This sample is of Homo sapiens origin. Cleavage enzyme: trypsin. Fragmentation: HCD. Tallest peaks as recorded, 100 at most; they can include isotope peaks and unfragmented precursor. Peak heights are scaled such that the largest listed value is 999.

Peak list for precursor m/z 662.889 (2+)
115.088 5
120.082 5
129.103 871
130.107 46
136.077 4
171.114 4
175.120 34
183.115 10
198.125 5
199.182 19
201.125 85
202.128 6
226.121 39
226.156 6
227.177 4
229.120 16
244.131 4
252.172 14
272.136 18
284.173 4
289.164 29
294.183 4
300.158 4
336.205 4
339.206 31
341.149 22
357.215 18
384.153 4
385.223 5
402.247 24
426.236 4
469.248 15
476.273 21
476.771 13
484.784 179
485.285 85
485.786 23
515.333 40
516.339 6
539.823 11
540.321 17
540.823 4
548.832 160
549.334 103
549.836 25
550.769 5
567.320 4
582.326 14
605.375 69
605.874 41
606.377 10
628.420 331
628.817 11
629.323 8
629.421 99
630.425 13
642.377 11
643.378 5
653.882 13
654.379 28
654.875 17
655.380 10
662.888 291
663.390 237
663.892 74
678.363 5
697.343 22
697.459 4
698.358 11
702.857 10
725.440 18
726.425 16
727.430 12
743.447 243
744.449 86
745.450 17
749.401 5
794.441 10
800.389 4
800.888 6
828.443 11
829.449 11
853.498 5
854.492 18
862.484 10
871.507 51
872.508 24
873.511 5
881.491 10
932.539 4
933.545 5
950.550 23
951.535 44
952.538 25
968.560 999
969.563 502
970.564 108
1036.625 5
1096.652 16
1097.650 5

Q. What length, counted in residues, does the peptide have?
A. It has 11 residues.

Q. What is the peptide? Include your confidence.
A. DLKPQN(deam)LLINR
Probability correct: 99%

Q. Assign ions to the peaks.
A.
* 175.120 = y1+
* 198.125 = PQ-CO internal
* 199.182 = LL-CO internal
* 201.125 = a2+
* 202.128 = a2+ iso1
* 226.121 = PQ internal
* 226.156 = KP internal
* 227.177 = LL internal
* 229.120 = b2+
* 272.136 = y2-NH3+
* 289.164 = y2+
* 339.206 = b3-H2O+
* 341.149 = PQN(deam) internal
* 357.215 = b3+
* 385.223 = y3-NH3+
* 402.247 = y3+
* 469.248 = KPQN(deam) internal
* 476.273 = y8-NH3++
* 476.771 = y8-NH3++ iso1
* 484.784 = y8++
* 485.285 = y8++ iso1
* 485.786 = y8++ iso2
* 515.333 = y4+
* 516.339 = y4+ iso1
* 540.321 = y9-NH3++
* 540.823 = y9-NH3++ iso1
* 548.832 = y9++
* 549.334 = y9++ iso1
* 549.836 = y9++ iso2
* 567.320 = b10-NH3++
* 582.326 = b5+
* 605.375 = y10++
* 605.874 = y10++ iso1
* 606.377 = y10++ iso2
* 628.420 = y5+
* 629.421 = y5+ iso1
* 630.425 = y5+ iso2
* 653.882 = precursor-H2O++
* 654.379 = precursor-NH3++
* 654.875 = precursor-NH3++ iso1
* 655.380 = precursor-NH3++ iso2
* 662.888 = precursor++
* 663.390 = precursor++ iso1
* 663.892 = precursor++ iso2
* 726.425 = y6-NH3+
* 727.430 = y6-NH3+ iso1
* 743.447 = y6+
* 744.449 = y6+ iso1
* 745.450 = y6+ iso2
* 871.507 = y7+
* 872.508 = y7+ iso1
* 873.511 = y7+ iso2
* 951.535 = y8-NH3+
* 952.538 = y8-NH3+ iso1
* 968.560 = y8+
* 969.563 = y8+ iso1
* 970.564 = y8+ iso2
* 1096.652 = y9+
* 1097.650 = y9+ iso1

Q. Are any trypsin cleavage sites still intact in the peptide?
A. Zero.

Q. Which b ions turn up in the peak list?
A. b2, b3 and b5.

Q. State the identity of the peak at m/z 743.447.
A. The m/z 743.447 peak is y6+, meaning the last 6 residues (NLLINR), charge 1+.

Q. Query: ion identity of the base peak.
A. That's y8+ at m/z 968.560, in other words the last 8 residues (PQNLLINR), charge 1+.